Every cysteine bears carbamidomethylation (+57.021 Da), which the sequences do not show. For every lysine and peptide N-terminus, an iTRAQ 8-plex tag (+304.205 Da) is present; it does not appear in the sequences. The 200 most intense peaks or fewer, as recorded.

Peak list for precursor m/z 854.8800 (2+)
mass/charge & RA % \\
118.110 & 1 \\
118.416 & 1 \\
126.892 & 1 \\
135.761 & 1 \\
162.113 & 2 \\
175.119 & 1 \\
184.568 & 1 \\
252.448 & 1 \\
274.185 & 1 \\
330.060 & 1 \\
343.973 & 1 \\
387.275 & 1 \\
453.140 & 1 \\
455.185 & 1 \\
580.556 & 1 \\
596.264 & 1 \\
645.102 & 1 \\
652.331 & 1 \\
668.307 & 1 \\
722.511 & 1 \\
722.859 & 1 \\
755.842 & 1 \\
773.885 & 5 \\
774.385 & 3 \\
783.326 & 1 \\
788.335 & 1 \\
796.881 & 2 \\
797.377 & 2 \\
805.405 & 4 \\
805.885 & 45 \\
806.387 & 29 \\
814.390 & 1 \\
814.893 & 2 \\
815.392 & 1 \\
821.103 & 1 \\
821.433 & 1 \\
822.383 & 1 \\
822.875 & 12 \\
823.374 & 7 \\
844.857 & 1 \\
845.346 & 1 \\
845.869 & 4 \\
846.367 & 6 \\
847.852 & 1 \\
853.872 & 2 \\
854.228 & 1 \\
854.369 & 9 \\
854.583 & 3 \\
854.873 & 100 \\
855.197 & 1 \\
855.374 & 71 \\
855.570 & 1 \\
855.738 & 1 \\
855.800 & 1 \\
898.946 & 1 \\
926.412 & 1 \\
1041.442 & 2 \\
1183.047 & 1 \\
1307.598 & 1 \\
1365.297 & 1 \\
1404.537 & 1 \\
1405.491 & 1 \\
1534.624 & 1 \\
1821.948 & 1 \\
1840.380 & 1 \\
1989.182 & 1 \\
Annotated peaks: 175.119 (y(1)+ +R), 274.185 (y(2)+ +V), 387.275 (y(3)+ +I), 668.307 (y(5)+ +NS[Phospho]), 783.326 (y(6)+ +D), 926.412 (b(6)+), 1041.442 (b(7)+ +D), 1534.624 (b(11)+), 805.885 (precursor-H3PO4++), 822.875 (precursor-CH4SO++), 845.869 (precursor-H2O++), 846.367 (precursor-NH3++), 854.873 (precursor++), 118.110 (tag reporter), 806.387 (precursor-H3PO4++ isotope), 823.374 (precursor-CH4SO++ isotope), 855.374 (precursor++ isotope)
Possible sequences: {"SGNM[Oxidation]TDDNS[Phospho]IVR": "90%"}
PTMs: oxidation on M4 and phosphorylation on S9
Elemental formula: C57[13C]7H110N20[15N]O29PS
Error: +0.7 ppm
Explained intensity: 83%
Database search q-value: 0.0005
Taxon: Phaeodactylum tricornutum
Observed mass: 1707.745 Da
Order taken from the database: S1-D6, N8-S9

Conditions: The sample analysed here came from Phaeodactylum tricornutum. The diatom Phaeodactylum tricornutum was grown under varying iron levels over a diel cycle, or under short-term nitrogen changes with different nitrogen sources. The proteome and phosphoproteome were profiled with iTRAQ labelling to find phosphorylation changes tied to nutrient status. Experimental condition: material: cells. Peptides were produced with trypsin as the protease. Instrument of acquisition: LTQ Orbitrap Velos.